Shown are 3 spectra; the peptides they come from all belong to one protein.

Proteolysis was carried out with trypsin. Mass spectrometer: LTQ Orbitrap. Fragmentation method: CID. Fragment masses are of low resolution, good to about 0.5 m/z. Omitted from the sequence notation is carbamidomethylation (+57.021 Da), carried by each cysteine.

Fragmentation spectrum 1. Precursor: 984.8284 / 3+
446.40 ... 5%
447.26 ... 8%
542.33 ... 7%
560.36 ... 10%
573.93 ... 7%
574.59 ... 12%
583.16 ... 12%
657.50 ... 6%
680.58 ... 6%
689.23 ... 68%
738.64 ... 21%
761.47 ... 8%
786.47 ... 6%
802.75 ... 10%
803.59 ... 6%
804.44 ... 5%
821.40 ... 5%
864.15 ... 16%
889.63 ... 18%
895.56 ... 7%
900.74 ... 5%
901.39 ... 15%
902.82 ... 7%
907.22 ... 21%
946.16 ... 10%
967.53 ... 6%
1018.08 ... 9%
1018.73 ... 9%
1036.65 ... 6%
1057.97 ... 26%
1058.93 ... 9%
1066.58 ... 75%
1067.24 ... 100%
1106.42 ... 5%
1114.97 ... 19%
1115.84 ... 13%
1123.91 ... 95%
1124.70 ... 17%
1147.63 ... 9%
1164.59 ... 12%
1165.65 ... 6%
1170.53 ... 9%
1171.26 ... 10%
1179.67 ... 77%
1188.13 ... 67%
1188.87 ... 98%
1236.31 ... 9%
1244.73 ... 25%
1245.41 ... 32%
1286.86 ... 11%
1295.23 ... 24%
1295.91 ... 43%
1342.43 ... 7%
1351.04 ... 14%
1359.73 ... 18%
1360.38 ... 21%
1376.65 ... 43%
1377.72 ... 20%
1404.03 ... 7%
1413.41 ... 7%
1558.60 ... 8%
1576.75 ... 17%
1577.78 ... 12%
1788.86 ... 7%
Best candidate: SFETIENPGSSSLKVPDQFGASVEKGNK
Confidence in the match: firm, 99%
Peak assignments:
mz,ion
446.40,y4
447.26,b4-H2O
560.36,b5-H2O
583.16,y11++
689.23,b6-H2O or y13++
738.64,y14++
761.47,y7
802.75,y15++
821.40,b7
864.15,y25+++
889.63,y9
901.39,b8-NH3
902.82,y17++
907.22,y26+++
946.16,y18++
1018.08,y20++
1036.65,y10
1057.97,y21-NH3++ or y21-H2O++
1066.58,y21++
1123.91,y22++
1147.63,y11-NH3
1164.59,y11
1165.65,y11 isotope
1188.13,y23++
1244.73,y24++
1295.23,y25++
1359.73,y26++ or y13-NH3
1376.65,y13
1377.72,y13 isotope
1404.03,b27++
1576.75,b15
1577.78,b15 isotope
1788.86,b17

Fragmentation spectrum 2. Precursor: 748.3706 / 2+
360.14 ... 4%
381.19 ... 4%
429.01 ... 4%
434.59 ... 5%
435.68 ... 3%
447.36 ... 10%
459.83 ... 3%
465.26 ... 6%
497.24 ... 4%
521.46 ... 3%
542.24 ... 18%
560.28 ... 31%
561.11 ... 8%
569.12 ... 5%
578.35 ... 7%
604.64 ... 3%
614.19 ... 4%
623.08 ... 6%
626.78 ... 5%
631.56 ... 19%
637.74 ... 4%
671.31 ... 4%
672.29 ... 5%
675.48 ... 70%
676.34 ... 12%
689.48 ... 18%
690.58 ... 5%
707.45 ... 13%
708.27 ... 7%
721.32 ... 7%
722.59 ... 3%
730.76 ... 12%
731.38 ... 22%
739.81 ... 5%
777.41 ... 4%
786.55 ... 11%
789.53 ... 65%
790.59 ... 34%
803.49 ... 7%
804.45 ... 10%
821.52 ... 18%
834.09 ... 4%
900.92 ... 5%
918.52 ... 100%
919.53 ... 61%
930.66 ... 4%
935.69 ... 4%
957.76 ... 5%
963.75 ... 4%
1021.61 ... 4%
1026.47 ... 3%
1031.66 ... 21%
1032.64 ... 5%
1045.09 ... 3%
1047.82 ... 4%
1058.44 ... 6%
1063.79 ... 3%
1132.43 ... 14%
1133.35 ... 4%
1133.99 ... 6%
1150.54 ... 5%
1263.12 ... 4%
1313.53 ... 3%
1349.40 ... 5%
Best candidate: SFETIENPGSSSLK
Confidence in the match: firm, 99%
Peak assignments:
mz,ion
447.36,b4-H2O
465.26,b4
521.46,y5
560.28,b5-H2O
561.11,b5-H2O isotope
631.56,y12++
675.48,y7
676.34,y7 isotope
689.48,b6-H2O
690.58,b6-H2O isotope
707.45,b6
708.27,b6 isotope
789.53,y8
790.59,y8 isotope
803.49,b7-H2O
804.45,b7-NH3
821.52,b7
918.52,y9
919.53,y9 isotope
1031.66,y10
1032.64,y10 isotope
1132.43,b11-NH3
1133.35,b11-NH3 isotope

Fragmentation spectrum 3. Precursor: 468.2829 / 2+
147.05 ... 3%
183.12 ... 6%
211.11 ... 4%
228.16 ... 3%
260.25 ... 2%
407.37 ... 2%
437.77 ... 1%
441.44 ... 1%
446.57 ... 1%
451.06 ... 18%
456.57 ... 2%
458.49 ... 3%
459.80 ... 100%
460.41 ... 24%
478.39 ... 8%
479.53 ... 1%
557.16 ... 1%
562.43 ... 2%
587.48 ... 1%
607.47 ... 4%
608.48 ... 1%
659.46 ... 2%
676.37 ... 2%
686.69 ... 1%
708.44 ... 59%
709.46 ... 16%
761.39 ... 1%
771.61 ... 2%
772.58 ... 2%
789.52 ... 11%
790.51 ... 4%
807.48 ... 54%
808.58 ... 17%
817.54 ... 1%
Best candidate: KVTEAFLK
Confidence in the match: firm, 99%
Peak assignments:
mz,ion
147.05,y1
211.11,b2-NH3
228.16,b2
260.25,y2
407.37,y3
458.49,b4
478.39,y4
479.53,y4 isotope
607.47,y5
608.48,y5 isotope
659.46,b6-NH3
676.37,b6
708.44,y6
709.46,y6 isotope
771.61,b7-H2O
789.52,b7
807.48,y7
808.58,y7 isotope

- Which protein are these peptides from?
  Phasin (GGE66_006090, A0A7W9ZYB1, Rhizobium leguminosarum).

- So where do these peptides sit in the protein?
  SFETIENPGSSSLK (8-21), SFETIENPGSSSLKVPDQFGASVEKGNK (8-35), KVTEAFLK (36-43).

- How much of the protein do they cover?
  36 of 151 amino acid residues (24%).